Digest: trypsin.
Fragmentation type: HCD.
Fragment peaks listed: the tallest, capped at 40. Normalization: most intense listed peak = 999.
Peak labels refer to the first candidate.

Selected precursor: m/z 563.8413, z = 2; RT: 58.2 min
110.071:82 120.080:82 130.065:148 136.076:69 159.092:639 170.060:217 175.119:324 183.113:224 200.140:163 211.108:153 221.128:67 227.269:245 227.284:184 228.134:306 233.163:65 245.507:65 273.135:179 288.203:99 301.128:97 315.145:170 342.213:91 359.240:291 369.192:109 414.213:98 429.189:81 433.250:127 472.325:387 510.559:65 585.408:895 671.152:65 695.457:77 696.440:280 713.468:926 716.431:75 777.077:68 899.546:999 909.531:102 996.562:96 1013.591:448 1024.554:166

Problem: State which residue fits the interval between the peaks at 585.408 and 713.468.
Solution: The separation is 128.060, consistent with glutamine (Q) at residue mass 128.059.

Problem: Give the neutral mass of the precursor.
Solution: Result 1125.668 Da; calc: (m/z − 1.00728) × 2.

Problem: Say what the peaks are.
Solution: {"159.092": "immonium W", "175.119": "y1", "200.140": "a2", "211.108": "b2-NH3", "228.134": "b2", "273.135": "internal NW-CO", "288.203": "y2", "301.128": "internal NW", "315.145": "internal WQ", "342.213": "y3-NH3", "359.240": "y3", "414.213": "b3", "429.189": "internal NWQ", "472.325": "y4", "585.408": "y5", "696.440": "y6-NH3", "713.468": "y6", "899.546": "y7", "996.562": "y8-NH3", "1013.591": "y8"}

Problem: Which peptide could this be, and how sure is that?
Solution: INWQLLAIR, confident

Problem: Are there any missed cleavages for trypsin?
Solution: None.

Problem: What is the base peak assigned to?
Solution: m/z 899.546: y7, the last 7 residues (WQLLAIR), charge 1+.